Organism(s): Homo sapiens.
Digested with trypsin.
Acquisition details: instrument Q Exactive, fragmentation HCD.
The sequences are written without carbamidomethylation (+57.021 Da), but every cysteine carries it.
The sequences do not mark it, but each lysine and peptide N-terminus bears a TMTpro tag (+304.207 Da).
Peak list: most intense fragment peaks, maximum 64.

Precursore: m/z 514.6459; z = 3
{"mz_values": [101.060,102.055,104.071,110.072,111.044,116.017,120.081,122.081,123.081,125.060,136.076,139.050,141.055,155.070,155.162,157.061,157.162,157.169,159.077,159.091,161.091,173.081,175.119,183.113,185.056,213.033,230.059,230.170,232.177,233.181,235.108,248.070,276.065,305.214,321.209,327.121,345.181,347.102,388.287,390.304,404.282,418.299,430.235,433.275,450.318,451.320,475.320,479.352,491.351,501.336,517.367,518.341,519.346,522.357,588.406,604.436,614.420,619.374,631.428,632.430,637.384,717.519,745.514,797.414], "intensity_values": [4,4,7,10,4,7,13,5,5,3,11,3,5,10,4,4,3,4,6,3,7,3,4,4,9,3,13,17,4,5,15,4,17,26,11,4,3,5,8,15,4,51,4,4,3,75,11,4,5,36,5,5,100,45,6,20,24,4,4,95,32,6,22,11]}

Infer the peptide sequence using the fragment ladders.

With a charge of 3+, the precursor at m/z 514.6459 amounts to 1540.916 Da as a neutral molecule.

y ions read from the C-terminal end; the starting point is water plus a proton (19.018):
y1 451.320: +432.302 = K(+304.21)
y2 522.357: +71.037 = A
y3 637.384: +115.027 = D
y4 797.414: +160.030 = C(+57.02)
Taking the last y ion from MH+ leaves 744.51 = residues left unassigned

b series | from N-terminus | start H+ (1.007):
b1 418.299: +417.292 = L/I with the terminal +304.21
b2 519.346: +101.047 = T
b3 632.430: +113.084 = L/I
b4 745.514: +113.084 = L/I

Spectrum assigned to LTLLCDAK (calc. 1540.914 Da). The mass differences alone cannot distinguish L from I.

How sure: confident, 99%
Peaks accounted for: int CD-28 248.070; int CD 276.065; tag ion 305.214; int CDA 347.102; a1 390.304; b1 418.299; y1 451.320; a2 491.351; b2-18 501.336; b2 519.346; y2 522.357; a3 604.436; b3-18 614.420; y3-18 619.374; b3 632.430; y3 637.384; a4 717.519; b4 745.514; y4 797.414